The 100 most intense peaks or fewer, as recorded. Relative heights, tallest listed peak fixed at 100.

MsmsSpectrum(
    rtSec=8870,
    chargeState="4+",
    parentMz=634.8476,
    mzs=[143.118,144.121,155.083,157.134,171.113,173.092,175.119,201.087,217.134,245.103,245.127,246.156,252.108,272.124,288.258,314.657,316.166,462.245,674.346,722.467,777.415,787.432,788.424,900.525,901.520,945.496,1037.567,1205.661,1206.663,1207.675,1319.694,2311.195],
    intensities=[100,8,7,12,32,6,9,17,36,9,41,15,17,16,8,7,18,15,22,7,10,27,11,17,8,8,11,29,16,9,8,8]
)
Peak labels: 143.12 a2, 144.12 a2 iso1, 171.11 b2, 173.09 internal EA-28, 175.12 y1, 201.09 internal EA, 217.13 internal PF-28, 245.13 internal PF, 246.16 y2, 252.11 internal HN, 272.12 internal EAA, 316.17 internal PFA, 462.25 internal PLHN, 674.35 y6, 787.43 y7, 1037.57 y9, 1205.66 y11, 1206.66 y11 iso1, 1207.68 y11 iso2, 1319.69 y12
Proposed sequence: GIEAAIPFAPLHNPAHLIGIEEAR, fairly confident
Mods: none
Molecular formula: C116H182N32O32
Mass error: +0.6 ppm
Cleavages seen: 8 of 23
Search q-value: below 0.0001
From protein: Acetate kinase (ackA, B4EZD9)
Location: 112-135
Neutral mass: 2535.361 Da

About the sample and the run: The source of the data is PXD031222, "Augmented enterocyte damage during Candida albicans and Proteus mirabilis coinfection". The study covers Candida albicans and Proteus mirabilis HI4320. Protease used: trypsin. Measured on Q Exactive HF.